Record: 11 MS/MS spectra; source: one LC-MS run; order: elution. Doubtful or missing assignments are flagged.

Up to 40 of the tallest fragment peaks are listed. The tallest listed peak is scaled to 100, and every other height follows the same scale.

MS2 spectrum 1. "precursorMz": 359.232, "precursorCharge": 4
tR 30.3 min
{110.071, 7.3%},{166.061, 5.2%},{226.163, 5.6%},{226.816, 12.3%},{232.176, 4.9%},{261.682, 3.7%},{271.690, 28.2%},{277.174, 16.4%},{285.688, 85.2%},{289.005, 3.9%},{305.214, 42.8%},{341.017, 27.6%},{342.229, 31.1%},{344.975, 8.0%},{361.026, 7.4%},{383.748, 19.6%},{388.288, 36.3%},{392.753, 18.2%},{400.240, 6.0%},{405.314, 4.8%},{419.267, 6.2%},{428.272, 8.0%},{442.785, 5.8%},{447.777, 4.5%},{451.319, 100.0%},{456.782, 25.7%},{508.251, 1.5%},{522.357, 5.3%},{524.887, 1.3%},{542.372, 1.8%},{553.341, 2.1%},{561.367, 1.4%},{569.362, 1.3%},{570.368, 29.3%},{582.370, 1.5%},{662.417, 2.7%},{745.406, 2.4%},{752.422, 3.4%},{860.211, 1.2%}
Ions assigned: 110.071 (imm. H); 226.163 (y1++); 261.682 (y2++); 277.174 (b2-NH3++); 285.688 (b2++); 305.214 (tag ion); 342.229 (b3++); 383.748 (b4-H2O++); 392.753 (b4++); 405.314 (a1+); 419.267 (b5-H2O++); 428.272 (b5++); 447.777 (b6-H2O++); 451.319 (y1+); 456.782 (b6++); 522.357 (y2+); 542.372 (a2+); 553.341 (b2-NH3+); 561.367 (y3-H2O+); 570.368 (b2+)
Shortlist:
* K[+304.2071]HITAGAK[+304.2071] (prob. 60%)
* [+304.2071]-KHITAGAK[+304.2071] (prob. 30%)

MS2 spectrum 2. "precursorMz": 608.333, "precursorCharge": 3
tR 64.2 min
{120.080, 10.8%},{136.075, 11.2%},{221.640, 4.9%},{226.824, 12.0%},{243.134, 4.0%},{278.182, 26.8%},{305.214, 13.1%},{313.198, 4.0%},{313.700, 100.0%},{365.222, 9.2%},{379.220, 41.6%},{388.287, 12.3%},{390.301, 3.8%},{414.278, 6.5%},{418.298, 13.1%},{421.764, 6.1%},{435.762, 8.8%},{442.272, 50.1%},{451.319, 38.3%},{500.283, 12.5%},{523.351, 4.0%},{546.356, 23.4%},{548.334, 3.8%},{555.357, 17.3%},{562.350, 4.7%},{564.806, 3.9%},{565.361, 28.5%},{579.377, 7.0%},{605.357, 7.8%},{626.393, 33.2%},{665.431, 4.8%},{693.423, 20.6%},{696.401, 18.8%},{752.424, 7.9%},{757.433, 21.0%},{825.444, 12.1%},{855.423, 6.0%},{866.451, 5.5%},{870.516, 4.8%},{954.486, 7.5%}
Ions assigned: 120.080 (imm. F); 136.075 (imm. Y); 305.214 (tag ion); 390.301 (a1+); 418.298 (b1+); 451.319 (y1+); 546.356 (b2+); 562.350 (y2-NH3+); 579.377 (y2+); 665.431 (a3+); 693.423 (b3+); 866.451 (y5+)
Shortlist:
* [+304.2071]-IQFYTN[+0.9840]GDQK[+304.2071] (prob. 98%)

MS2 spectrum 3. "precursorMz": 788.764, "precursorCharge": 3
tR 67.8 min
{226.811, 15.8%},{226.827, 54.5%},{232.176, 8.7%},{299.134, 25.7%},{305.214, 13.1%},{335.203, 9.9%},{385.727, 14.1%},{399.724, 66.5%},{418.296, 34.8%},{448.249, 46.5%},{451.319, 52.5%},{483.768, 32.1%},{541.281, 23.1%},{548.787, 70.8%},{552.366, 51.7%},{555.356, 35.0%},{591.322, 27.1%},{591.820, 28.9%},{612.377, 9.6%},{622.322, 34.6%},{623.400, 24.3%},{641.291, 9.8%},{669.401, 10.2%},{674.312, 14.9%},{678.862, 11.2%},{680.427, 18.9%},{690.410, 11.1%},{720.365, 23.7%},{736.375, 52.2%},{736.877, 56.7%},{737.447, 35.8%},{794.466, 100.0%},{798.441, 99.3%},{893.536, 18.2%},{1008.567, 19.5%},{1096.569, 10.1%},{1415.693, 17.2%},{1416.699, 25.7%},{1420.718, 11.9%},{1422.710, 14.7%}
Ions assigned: -
Shortlist: no peptide assigned

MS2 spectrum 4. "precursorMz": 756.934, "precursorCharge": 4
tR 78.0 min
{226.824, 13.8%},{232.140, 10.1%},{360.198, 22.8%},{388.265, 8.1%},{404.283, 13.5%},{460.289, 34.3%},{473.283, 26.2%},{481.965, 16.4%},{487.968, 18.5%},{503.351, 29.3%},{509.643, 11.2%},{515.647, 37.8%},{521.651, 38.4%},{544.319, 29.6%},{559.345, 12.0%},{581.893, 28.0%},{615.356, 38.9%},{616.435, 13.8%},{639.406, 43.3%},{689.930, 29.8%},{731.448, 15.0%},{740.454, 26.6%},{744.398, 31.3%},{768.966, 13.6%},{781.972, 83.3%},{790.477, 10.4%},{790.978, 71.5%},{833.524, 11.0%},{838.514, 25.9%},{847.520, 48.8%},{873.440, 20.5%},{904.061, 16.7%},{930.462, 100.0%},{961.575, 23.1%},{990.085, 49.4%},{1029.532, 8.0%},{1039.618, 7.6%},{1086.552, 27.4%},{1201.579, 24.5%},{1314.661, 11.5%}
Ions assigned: 232.140 (y2+); 360.198 (y3+); 404.283 (b1+); 473.283 (y4+); 503.351 (b2+); 544.319 (y5+); 581.893 (b5++); 616.435 (b3+); 639.406 (b6++); 689.930 (b7++); 731.448 (b8-H2O++); 740.454 (b8++); 781.972 (b9-H2O++); 790.978 (b9++); 838.514 (b10-H2O++); 847.520 (b10++); 904.061 (b11++); 961.575 (b12++); 990.085 (b13++); 1039.618 (b14++)
Shortlist:
* [+304.2071]-VVINK[+304.2071]DTTTIIDGVGEESAIQGR selected as M+1 (prob. 90%)
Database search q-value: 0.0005

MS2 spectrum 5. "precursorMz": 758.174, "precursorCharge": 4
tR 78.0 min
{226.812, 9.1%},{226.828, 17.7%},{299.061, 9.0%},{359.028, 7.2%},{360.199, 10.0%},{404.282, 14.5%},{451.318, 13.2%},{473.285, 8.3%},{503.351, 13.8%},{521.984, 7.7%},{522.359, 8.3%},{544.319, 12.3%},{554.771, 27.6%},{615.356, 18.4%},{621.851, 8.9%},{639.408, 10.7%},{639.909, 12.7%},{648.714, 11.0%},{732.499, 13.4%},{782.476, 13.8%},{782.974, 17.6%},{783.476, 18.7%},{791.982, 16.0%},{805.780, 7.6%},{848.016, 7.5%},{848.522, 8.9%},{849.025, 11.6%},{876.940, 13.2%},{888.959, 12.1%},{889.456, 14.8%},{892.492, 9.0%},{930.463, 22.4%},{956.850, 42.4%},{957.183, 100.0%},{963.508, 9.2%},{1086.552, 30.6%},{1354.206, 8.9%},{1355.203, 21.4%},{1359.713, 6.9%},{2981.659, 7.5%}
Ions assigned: -
Shortlist: unidentified

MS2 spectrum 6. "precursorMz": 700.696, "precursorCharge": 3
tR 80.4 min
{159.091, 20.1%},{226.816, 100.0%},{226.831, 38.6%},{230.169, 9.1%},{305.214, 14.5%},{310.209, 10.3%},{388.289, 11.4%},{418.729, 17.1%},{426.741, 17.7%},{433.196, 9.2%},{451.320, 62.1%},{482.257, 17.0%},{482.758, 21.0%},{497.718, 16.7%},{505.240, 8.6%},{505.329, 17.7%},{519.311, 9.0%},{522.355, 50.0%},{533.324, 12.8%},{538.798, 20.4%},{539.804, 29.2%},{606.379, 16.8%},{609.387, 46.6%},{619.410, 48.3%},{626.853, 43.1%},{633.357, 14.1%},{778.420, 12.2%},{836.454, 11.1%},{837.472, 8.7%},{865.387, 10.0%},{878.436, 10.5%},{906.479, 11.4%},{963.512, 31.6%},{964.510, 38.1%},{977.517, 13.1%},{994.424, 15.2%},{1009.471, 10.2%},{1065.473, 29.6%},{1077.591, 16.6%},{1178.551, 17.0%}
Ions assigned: 305.214 (tag ion); 519.311 (b2+); 633.357 (b3+); 778.420 (y7+); 878.436 (b5+); 906.479 (y9+); 977.517 (y10+); 1009.471 (b6+)
Shortlist:
* [+304.2071]-DVNMNMIAGAGSAIQFR selected as M+1 (prob. 90%)
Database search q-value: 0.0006

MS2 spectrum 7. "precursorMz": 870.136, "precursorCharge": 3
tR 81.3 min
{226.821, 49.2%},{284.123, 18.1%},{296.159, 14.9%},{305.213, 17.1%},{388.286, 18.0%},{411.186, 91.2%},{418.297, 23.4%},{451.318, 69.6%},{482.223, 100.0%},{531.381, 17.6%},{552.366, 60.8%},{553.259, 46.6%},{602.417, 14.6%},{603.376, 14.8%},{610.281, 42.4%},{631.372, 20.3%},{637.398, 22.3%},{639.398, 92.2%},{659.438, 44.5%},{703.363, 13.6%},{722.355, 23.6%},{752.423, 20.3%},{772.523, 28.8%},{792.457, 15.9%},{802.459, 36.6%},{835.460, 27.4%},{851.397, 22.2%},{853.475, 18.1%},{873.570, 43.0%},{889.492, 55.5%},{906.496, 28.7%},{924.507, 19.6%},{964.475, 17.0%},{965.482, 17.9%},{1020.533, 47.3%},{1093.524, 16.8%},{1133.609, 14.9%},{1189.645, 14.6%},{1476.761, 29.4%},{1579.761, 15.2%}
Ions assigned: 305.213 (tag ion); 418.297 (b1+); 531.381 (b2+); 602.417 (b3+); 659.438 (b4+); 722.355 (y6+); 772.523 (b5+); 851.397 (y7+); 873.570 (b6+); 964.475 (y8+); 965.482 (y8+ isotope); 1093.524 (y9+)
Shortlist:
* [+304.2071]-IIAGITPADSGTLEIEGNNYVR selected as M+1 (prob. 90%)
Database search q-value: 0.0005

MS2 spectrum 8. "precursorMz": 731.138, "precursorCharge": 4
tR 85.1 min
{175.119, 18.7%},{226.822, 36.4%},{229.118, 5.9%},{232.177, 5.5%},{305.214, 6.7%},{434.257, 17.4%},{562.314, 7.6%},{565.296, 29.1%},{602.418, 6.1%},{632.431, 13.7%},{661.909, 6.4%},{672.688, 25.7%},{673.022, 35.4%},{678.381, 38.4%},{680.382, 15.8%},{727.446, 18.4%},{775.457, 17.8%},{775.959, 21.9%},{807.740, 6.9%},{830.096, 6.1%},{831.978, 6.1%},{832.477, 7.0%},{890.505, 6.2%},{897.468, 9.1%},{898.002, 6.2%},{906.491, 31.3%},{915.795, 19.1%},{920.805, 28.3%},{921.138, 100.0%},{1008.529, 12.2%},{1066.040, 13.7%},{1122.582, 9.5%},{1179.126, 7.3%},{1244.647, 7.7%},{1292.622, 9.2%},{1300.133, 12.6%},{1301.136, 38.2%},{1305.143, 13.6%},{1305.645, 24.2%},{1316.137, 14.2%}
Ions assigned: 175.119 (y1+); 305.214 (tag ion); 434.257 (b1+); 565.296 (b2+); 661.909 (y8++); 672.688 (y14+++); 673.022 (y14+++ isotope); 678.381 (b3+); 727.446 (y6+); 830.096 (y18+++); 831.978 (y11++); 832.477 (y11++ isotope); 890.505 (y7+); 906.491 (b5+); 1008.529 (y14++); 1066.040 (y15++); 1122.582 (y16++); 1179.126 (y17++); 1244.647 (y18++)
Shortlist:
* [+304.2071]-EMLLDAMENPEK[+304.2071]YPQLTIR, carrying a sodium ion in place of a proton (+21.982 Da) at an undetermined site (prob. 90%)

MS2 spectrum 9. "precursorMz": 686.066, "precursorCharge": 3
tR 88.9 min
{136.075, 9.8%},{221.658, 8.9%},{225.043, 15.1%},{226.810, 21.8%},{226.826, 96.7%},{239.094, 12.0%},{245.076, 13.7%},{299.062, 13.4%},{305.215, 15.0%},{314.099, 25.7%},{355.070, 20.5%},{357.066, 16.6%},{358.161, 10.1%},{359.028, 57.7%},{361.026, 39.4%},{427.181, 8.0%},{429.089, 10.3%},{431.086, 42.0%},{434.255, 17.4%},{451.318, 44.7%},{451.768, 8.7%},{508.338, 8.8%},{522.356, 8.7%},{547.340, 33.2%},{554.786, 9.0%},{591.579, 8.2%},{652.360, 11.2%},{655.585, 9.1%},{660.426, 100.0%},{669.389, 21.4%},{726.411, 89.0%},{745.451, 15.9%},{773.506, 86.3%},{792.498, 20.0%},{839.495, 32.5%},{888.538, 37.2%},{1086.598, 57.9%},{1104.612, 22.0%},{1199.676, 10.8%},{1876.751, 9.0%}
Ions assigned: 245.076 (internal-DE); 305.215 (tag ion); 358.161 (internal-IDE); 434.255 (b1+); 451.318 (y1+); 547.340 (b2+); 652.360 (y2-NH3+); 660.426 (b3+); 669.389 (y2+); 726.411 (y3+); 773.506 (b4+); 839.495 (y4+); 888.538 (b5+); 1086.598 (b7-H2O+); 1104.612 (b7+); 1199.676 (b8-H2O+)
Shortlist:
* [+304.2071]-ELLIDESLIGW[+31.9898]K[+304.2071] (prob. 90%)
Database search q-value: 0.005

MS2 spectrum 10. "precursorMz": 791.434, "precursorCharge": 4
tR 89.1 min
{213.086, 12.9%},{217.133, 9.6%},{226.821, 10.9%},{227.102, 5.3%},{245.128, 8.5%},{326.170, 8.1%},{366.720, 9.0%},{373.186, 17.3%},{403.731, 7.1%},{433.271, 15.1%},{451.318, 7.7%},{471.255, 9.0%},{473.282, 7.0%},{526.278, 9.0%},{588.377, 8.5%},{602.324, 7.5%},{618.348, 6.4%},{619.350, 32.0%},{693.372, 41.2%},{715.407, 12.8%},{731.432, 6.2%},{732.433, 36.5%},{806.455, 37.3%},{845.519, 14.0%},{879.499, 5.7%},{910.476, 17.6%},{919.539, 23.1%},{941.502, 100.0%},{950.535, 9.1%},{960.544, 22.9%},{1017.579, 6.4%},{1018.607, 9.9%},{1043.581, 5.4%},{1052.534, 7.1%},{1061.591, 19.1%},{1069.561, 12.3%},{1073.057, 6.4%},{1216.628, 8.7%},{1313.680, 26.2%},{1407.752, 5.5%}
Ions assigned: 326.170 (internal-PDL); 451.318 (y1+); 588.377 (y2+); 693.372 (b4+); 806.455 (b5+); 879.499 (y4+); 910.476 (y14++); 919.539 (b6+); 950.535 (y5+); 1018.607 (b7+); 1073.057 (y17++); 1407.752 (y10+)
Shortlist:
* [+304.2071]-SSVDILVPDLPESVADATVATW[+3.9949]HK[+304.2071] (prob. 40%)

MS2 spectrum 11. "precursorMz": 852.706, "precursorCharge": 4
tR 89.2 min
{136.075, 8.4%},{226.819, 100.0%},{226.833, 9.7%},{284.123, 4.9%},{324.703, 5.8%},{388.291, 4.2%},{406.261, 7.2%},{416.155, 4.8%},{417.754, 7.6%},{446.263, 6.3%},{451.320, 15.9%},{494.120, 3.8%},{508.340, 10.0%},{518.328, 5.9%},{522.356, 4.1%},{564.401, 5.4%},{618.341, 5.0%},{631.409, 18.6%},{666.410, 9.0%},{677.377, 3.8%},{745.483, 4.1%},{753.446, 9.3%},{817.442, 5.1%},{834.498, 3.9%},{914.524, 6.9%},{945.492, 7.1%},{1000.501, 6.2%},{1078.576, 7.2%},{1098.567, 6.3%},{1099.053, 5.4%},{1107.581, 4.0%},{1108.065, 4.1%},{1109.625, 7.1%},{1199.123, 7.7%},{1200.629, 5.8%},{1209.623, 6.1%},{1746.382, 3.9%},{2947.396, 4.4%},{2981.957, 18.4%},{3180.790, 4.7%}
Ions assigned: 136.075 (imm. Y); 324.703 (y4-H2O++); 406.261 (b1+); 417.754 (y6++); 446.263 (y7++); 451.320 (y1+); 508.340 (y2+); 618.341 (b3+); 666.410 (y4+); 817.442 (b5+); 834.498 (y6+); 945.492 (b6+); 1000.501 (b15++); 1098.567 (b17-H2O++); 1099.053 (b17-NH3++); 1107.581 (b17++); 1209.623 (b19++)
Shortlist:
* [+304.2071]-TPN[+0.9840]QAQYIANILDHDITFGVGPAGTGK[+304.2071] (prob. 85%)
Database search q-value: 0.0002

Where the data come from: Proteolysis: trypsin. The instrument in this experiment was Orbitrap Fusion Lumos.